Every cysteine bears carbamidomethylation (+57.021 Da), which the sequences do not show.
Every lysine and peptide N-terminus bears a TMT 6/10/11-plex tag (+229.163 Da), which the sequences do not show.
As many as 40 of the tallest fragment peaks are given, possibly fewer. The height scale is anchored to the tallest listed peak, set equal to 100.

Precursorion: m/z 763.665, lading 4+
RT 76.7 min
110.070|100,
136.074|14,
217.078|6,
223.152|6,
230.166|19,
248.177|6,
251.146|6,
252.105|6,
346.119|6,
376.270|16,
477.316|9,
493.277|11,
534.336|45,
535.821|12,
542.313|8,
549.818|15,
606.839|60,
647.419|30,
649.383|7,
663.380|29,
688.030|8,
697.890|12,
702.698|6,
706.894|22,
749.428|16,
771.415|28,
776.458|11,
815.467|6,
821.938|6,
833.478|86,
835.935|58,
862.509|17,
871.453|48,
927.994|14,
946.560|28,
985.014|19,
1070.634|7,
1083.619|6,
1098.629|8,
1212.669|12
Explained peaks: 376.270 y1 +K | 477.316 y2 +T | 534.336 y3 +G | 647.419 y4 +I | 776.458 y5 +E | 833.478 y6 +G | 946.560 y7 +L | 1083.619 y8 +H | 542.313 y8^2+ | 493.277 b7^2+ | 1098.629 b8 +I | 549.818 b8^2+ | 1212.669 b9 +N | 606.839 b9^2+ | 663.380 b10^2+ +I | 706.894 b11^2+ +S | 771.415 b12^2+ +E | 835.935 b13^2+ +E | 871.453 b14^2+ +A | 927.994 b15^2+ +L | 985.014 b16^2+ +N | 702.698 b17^3+ +H | 815.467 y6-18 | 697.890 b11-18^2+ | 1070.634 a8 | 217.078 int(SE) | 223.152 int(HL-28) | 251.146 int(HL) | 252.105 int(NH) | 346.119 int(SEE) | 110.070 imm. H | 230.166 cleaved tag
Top hit: IRAQTEGINISEEALNHLGEIGTK
Certainty: 99%
Modifications: only the fixed ones
Calculated monoisotopic mass: 3050.6766 Da
Intensity explained: 90%
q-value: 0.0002
Protein: RuvB-like 1 (Ruvbl1, P60122)
Precursor neutral mass: 3050.631 Da

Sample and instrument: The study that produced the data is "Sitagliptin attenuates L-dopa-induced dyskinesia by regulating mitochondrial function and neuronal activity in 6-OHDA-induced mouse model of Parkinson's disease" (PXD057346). Species sampled: Mus musculus. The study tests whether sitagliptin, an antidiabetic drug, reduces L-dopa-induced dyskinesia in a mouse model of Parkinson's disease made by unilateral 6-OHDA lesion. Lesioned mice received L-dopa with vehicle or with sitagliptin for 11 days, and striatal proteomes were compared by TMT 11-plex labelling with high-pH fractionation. Recorded for this sample: run type: fraction series; material: striatum; mixed conditions: vehicle + L-dopa and sitagliptin + L-dopa; fraction: fraction 03. Protease used: trypsin. Run on Orbitrap Exploris 240, fragmented with HCD.